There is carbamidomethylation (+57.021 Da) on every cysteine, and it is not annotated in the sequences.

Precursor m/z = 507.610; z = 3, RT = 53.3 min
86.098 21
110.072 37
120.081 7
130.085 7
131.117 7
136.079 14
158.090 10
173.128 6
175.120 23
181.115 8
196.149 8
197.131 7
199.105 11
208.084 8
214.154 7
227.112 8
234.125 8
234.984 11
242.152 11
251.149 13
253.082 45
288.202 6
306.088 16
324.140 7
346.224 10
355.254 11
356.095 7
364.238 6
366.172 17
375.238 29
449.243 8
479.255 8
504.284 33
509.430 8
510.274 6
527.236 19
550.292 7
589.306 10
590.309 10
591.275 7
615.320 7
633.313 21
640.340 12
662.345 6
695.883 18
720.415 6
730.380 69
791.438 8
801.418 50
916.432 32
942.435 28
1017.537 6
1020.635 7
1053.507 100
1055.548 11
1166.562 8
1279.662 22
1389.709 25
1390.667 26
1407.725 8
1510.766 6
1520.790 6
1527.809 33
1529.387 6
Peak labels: 1053.507 y9, 730.380 y6, 801.418 y7, 110.072 imm(H), 504.284 y4, 916.432 y8, 375.238 y3, 1389.709 y12-H2O, 175.120 y1, 1279.662 y11, 633.313 y5, 86.098 imm(L/I), 640.340 y11 2+, 242.152 b2, 158.090 y1-NH3, 1166.562 y10, 1407.725 y12, 791.438 b7, 615.320 y5-H2O, 214.154 a2, 720.415 b6, 1017.537 b9, 364.238 LIH internal, 288.202 y2
Peptide call: LQLIHDAPEESLR
Conf.: 99%
Molecular formula: C66H109N19O22
Theoretical neutral mass: 1519.7995 Da
Intensity explained: 54%
Cleavages seen: 12 of 12
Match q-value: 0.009
Source protein: Fanconi-associated nuclease 1 (FAN1, Q9Y2M0)
Position in protein: 887-899
Protein's organism: Homo sapiens
Order not shown by the fragments: none

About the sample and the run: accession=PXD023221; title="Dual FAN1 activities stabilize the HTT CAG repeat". Sample source (organism): Homo sapiens. The sample: strain: HEK293T; material: cell lysate immunoprecipitate; genotype: transient overexpression of Myc-FAN1; treatment: pull-down with anti-c-Myc beads; extract: on-bead BS3 crosslinked tryptic peptides, SCX fractionated. Protein cleavage by trypsin. Tandem mass spectra were obtained on SYNAPT G2-Si.